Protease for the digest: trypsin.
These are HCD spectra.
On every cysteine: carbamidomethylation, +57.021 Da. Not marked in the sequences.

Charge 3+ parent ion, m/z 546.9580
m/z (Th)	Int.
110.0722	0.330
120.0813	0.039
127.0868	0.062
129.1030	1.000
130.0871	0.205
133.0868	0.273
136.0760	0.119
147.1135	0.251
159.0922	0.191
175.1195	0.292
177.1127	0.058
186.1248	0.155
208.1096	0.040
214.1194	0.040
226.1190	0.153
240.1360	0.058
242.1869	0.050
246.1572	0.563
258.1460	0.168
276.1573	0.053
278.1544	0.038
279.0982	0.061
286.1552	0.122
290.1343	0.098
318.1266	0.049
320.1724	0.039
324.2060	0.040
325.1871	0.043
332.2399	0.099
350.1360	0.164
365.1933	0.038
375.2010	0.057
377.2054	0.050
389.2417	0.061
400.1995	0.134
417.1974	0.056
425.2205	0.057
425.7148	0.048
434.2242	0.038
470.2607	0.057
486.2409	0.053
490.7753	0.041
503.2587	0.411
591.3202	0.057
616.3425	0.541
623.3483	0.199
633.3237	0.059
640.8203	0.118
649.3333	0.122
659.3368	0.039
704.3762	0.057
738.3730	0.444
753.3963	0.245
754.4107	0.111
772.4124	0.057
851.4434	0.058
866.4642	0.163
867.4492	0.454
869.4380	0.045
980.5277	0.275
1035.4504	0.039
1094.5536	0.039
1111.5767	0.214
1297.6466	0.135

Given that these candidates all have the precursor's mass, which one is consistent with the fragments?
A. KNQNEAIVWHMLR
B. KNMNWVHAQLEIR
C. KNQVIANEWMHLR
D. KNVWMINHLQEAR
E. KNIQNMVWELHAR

Selected: D, KNVWMINHLQEAR. Matches (b and y ions) = 1 for A, 1 for B, 1 for C, 16 for D and 3 for E.

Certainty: high, 99%
Peaks accounted for: 175.12 (y1); 246.16 (y2); 375.20 (y3); 503.26 (y4); 616.34 (y5); 753.40 (y6); 377.21 (y6++); 867.45 (y7); 434.22 (y7++); 980.53 (y8); 490.78 (y8++); 1111.58 (y9); 1297.65 (y10); 649.33 (y10++); 659.34 (b5); 772.41 (b6); 425.22 (y7-H2O++); 425.71 (y7-NH3++); 1094.55 (y9-NH3); 640.82 (y10-NH3++); 226.12 (b2-NH3); 324.21 (b3-H2O); 325.19 (b3-NH3); 754.41 (b6-H2O); 869.44 (b7-NH3); 186.12 (internal NV-CO); 214.12 (internal NV); 286.16 (internal VW); 290.13 (internal WM-CO); 318.13 (internal WM); 365.19 (internal INH); 400.20 (internal NVW); 417.20 (internal VWM); 110.07 (imm. H); 159.09 (imm. W)